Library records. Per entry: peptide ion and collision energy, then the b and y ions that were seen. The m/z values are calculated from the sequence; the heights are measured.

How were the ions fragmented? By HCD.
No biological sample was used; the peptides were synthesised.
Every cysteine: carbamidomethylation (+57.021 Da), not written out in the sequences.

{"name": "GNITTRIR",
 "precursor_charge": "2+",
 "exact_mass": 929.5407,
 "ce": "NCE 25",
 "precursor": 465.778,
 "mz_array": [172.072, 175.119, 285.156, 288.203, 323.703, 380.245, 386.203, 545.352, 643.352, 646.399, 756.436, 759.484],
 "intensity_array": [68, 100, 28, 8, 18, 32, 15, 21, 32, 34, 73, 7],
 "annotation": ["b2", "y1", "b3", "y2", "y5 2+", "y6 2+", "b4", "y4", "b6", "y5", "b7", "y6"]}

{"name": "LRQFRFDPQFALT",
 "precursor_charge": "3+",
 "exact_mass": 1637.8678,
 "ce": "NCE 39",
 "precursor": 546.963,
 "mz_array": [120.066, 233.150, 270.192, 351.214, 482.262, 530.788, 594.817, 668.352, 703.870, 963.516],
 "intensity_array": [12, 4, 2, 3, 100, 5, 30, 12, 8, 4],
 "annotation": ["y1", "y2", "b2", "b5 2+", "b7 2+", "b8 2+", "b9 2+", "b10 2+", "b11 2+", "b7"]}

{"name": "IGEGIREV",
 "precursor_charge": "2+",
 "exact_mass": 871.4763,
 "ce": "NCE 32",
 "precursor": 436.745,
 "mz_array": [118.086, 171.113, 300.155, 403.230, 516.314, 573.336, 702.378, 759.400],
 "intensity_array": [4, 11, 1, 4, 3, 26, 22, 100],
 "annotation": ["y1", "b2", "b3", "y3", "y4", "y5", "y6", "y7"]}

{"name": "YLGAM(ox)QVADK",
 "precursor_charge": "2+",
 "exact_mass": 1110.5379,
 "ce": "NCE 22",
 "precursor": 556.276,
 "mz_array": [147.113, 262.140, 277.155, 333.177, 334.176, 405.213, 418.203, 474.745, 560.304, 707.339, 778.376, 779.376, 835.398, 948.482],
 "intensity_array": [2, 4, 41, 5, 5, 2, 7, 16, 4, 7, 5, 4, 100, 5],
 "annotation": ["y1", "y2", "b2", "y3", "b3", "b4", "y8 2+", "y9 2+", "y5", "y6", "y7", "b7", "y8", "y9"]}

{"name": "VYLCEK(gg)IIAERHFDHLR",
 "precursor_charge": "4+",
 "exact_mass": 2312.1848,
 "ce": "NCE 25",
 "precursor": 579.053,
 "mz_array": [175.119, 263.139, 327.511, 376.223, 425.262, 431.899, 469.593, 510.763, 540.289, 550.306, 555.284, 567.305, 590.802, 593.320, 630.317, 646.664, 647.344, 684.358, 687.357, 703.886, 738.713, 824.955, 889.476, 907.434, 969.492, 1020.518],
 "intensity_array": [1, 16, 1, 2, 5, 3, 1, 1, 1, 4, 3, 1, 19, 3, 1, 36, 37, 100, 1, 12, 39, 3, 8, 2, 6, 2],
 "annotation": ["y1", "b2", "y7 3+", "b3", "y3", "y10 3+", "y11 3+", "b7 2+", "y4", "y12 3+", "y8 2+", "b8 2+", "y9 2+", "y13 3+", "b14 3+", "y14 3+", "y10 2+", "y15 3+", "y5", "y11 2+", "y16 3+", "y12 2+", "y13 2+", "b6", "y14 2+", "b7"]}

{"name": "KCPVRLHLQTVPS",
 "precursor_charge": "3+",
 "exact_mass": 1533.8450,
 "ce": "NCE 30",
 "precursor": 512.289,
 "mz_array": [203.103, 289.133, 446.253, 502.795, 566.824, 617.348, 666.882, 891.498],
 "intensity_array": [100, 5, 1, 4, 11, 33, 38, 1],
 "annotation": ["y2", "b2", "b7 2+", "b8 2+", "b9 2+", "b10 2+", "b11 2+", "b7"]}

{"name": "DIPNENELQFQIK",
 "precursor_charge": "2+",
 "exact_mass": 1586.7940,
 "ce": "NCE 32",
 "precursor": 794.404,
 "mz_array": [147.113, 229.118, 260.197, 388.255, 535.324, 631.822, 663.382, 680.349, 776.466, 905.509, 1019.552, 1148.595, 1262.638, 1359.690],
 "intensity_array": [20, 6, 23, 13, 40, 2, 26, 100, 31, 17, 29, 28, 30, 19],
 "annotation": ["y1", "b2", "y2", "y3", "y4", "y10 2+", "y5", "y11 2+", "y6", "y7", "y8", "y9", "y10", "y11"]}

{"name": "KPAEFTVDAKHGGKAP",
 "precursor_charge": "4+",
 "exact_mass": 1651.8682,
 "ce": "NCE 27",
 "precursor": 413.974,
 "mz_array": [116.071, 187.108, 226.155, 255.817, 283.656, 294.159, 297.192, 327.182, 337.679, 360.865, 383.222, 387.213, 426.235, 429.246, 440.735, 490.270, 508.932, 540.793, 566.305, 573.303, 614.328, 669.844, 674.351, 714.367, 880.464],
 "intensity_array": [60, 22, 7, 2, 10, 5, 6, 5, 6, 5, 32, 4, 41, 6, 100, 62, 9, 22, 18, 49, 4, 3, 31, 4, 5],
 "annotation": ["y1", "y2", "b2", "y8 3+", "y6 2+", "y9 3+", "b3", "y10 3+", "b6 2+", "y11 3+", "y8 2+", "b7 2+", "b4", "y5", "y9 2+", "y10 2+", "y15 3+", "y11 2+", "y6", "b5", "y12 2+", "b13 2+", "b6", "y14 2+", "y9"]}

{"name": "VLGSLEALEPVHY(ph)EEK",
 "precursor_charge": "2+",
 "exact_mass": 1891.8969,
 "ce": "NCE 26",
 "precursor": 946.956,
 "mz_array": [147.113, 213.160, 276.155, 357.213, 599.340, 648.228, 670.377, 712.311, 783.461, 785.287, 812.369, 840.879, 897.422, 912.504, 981.408, 1110.450, 1223.534, 1245.684, 1294.572, 1423.614, 1617.756],
 "intensity_array": [5, 6, 6, 7, 5, 5, 13, 5, 5, 12, 7, 52, 26, 19, 100, 30, 20, 5, 37, 16, 5],
 "annotation": ["y1", "b2", "y2", "b4", "b6", "y4", "b7", "y11 2+", "b8", "y5", "y13 2+", "y14 2+", "y15 2+", "b9", "y7", "y8", "y9", "b12", "y10", "y11", "b14"]}

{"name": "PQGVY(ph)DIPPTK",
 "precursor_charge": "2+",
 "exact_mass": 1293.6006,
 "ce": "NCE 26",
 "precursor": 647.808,
 "mz_array": [147.113, 226.119, 283.140, 345.213, 382.208, 442.266, 535.252, 555.350, 599.281, 625.238, 740.265, 853.349, 913.407, 950.402, 1012.475, 1069.497, 1148.502],
 "intensity_array": [13, 46, 7, 15, 9, 100, 2, 54, 17, 6, 52, 41, 14, 5, 3, 63, 3],
 "annotation": ["y1", "b2", "b3", "y3", "b4", "y4", "y9 2+", "y5", "y10 2+", "b5", "b6", "b7", "y7", "b8", "y8", "y9", "b10"]}